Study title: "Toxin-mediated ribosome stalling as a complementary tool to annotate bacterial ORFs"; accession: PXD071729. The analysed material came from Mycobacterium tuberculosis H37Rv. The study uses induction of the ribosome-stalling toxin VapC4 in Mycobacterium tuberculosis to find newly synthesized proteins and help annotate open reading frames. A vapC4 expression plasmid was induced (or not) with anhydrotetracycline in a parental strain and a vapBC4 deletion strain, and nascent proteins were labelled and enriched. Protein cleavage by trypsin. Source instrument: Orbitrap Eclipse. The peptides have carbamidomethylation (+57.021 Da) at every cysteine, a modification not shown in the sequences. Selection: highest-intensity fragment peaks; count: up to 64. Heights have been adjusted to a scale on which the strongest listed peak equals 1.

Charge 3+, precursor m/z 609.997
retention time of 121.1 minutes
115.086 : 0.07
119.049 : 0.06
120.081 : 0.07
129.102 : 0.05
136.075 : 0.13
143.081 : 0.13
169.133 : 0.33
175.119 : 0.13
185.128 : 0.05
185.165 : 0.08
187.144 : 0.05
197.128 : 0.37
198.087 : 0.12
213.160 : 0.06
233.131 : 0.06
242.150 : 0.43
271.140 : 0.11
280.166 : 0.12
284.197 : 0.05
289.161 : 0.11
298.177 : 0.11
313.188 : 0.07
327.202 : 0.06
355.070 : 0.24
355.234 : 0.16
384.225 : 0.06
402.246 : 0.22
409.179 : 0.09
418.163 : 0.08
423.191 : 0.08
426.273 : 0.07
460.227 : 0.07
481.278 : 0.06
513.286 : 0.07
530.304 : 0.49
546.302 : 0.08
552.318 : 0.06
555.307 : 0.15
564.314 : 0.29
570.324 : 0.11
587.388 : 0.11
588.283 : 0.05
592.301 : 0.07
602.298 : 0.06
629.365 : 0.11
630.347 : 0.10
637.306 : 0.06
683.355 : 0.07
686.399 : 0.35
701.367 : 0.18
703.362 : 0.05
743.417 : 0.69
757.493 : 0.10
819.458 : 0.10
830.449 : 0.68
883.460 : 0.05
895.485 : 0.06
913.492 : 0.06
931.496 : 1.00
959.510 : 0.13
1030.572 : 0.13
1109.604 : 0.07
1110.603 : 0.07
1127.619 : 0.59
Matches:
- AAVLASGMPVTSGGVQLNR (prob. 0.99)
Modifications: none | Formula: C77H134N24O25S | Monoisotopic mass: 1826.9673 Da | Intensity explained: 74% | Backbone bonds with an ion: 15 of 18 | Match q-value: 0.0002 | Protein: Putative acyltransferase Rv0859 (fadA, O53871) | Position in protein: 72-90 | Measured neutral mass: 1826.969 Da | Order not fixed by the main ion series: S6-G7, G14-V15
Annotation:
931.496,y9
743.417,y7
830.449,y8
1127.619,y11
530.304,y4
242.150,b3
197.128,PV internal
686.399,y6
169.133,PV-28 internal
564.314,y11^2
402.246,y3
701.367,b8
355.234,b4
555.307,y11-18^2
175.119,y1
1030.572,y10
143.081,b2
280.166,PVT-18 internal
570.324,b7
298.177,PVT internal
289.161,y2
185.165,VL-28 internal
115.086,a2
1110.603,y11-17
426.273,b5
1109.604,y11-18
683.355,b8-18
552.318,b7-18
913.492,y9-18
213.160,VL internal
185.128,LA internal
284.197,AVL internal